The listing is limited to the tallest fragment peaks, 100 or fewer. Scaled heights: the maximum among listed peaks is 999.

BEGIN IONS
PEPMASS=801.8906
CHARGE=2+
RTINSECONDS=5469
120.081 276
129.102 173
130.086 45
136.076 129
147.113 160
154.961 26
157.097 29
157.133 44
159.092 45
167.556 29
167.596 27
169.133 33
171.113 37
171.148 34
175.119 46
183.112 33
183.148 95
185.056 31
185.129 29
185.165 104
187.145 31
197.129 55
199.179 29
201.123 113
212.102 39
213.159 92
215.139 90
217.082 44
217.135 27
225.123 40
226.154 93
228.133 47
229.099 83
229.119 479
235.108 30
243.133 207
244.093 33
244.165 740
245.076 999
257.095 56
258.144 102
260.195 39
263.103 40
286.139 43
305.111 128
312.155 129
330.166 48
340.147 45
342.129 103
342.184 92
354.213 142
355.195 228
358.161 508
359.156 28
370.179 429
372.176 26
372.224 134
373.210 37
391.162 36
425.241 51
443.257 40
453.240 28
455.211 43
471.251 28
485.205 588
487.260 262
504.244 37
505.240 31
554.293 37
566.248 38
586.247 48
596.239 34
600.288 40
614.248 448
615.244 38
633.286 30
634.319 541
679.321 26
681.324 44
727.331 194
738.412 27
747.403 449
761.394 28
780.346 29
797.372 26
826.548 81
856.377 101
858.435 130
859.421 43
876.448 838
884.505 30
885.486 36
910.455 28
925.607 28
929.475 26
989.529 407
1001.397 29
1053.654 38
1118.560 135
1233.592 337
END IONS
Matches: {"C(pyrocam)IIDEIELFDQPK": "likely"}
Ions assigned: F immonium at 120.081, y(1)-H2O at 129.102, y(1)-NH3 at 130.086, y(1) at 147.113, int. ID-CO at 201.123, int. EI-CO at 215.139, int. DE-CO at 217.082, int. EI-H2O at 225.123, y(2)-H2O at 226.154, a(2) at 229.099, int. ID at 229.119, int. FD-CO at 235.108, int. EI at 243.133, int. DQ at 244.093, y(2) at 244.165, int. DE at 245.076, b(2) at 257.095, int. FD at 263.103, int. IDE-H2O at 340.147, a(3) at 342.184, y(3)-H2O at 354.213, y(3)-NH3 at 355.195, int. IDE at 358.161, b(3) at 370.179, int. EIE at 372.176, y(3) at 372.224, int. FDQ at 391.162, b(4) at 485.205, int. LFDQ at 504.244, b(5)-H2O at 596.239, b(5) at 614.248, y(5) at 634.319, b(6) at 727.331, y(6) at 747.403, b(7) at 856.377, y(7)-H2O at 858.435, y(7)-NH3 at 859.421, y(7) at 876.448, y(8) at 989.529, y(10) at 1233.592

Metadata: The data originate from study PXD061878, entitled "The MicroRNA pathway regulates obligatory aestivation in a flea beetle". The material is from Psylliodes chrysocephalus. Recorded for this sample: material: whole body, adult females (pool of 4). enzyme=trypsin. Spectra from Q Exactive, fragmentation method HCD.